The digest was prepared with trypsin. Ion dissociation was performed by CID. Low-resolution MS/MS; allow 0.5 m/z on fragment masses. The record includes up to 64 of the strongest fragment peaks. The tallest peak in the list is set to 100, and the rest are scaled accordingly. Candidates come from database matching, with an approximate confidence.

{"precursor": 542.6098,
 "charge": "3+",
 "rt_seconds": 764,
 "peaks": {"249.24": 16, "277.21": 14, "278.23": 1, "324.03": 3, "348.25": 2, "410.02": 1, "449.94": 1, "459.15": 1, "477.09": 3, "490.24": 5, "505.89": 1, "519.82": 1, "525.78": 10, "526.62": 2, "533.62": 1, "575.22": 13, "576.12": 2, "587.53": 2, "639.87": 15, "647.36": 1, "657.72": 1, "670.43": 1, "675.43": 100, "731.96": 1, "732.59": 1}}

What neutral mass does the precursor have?
1624.808 Da, calculated as (m/z − 1.00728) × 3.

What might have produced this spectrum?
YLAEVAC(+57.02)GDDRK(+229.16)
Certainty: 99%
Runners-up: none close

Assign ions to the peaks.
675.43 → y10^2
249.24 → a2
639.87 → y9^2
277.21 → b2
575.22 → y8^2
525.78 → y7^2
477.09 → b4

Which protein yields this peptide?
14-3-3 protein theta (YWHAQ, P27348, Homo sapiens), residues 128 to 139; number of other genes with the same peptide: 1.

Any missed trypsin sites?
1, C-terminal to R11.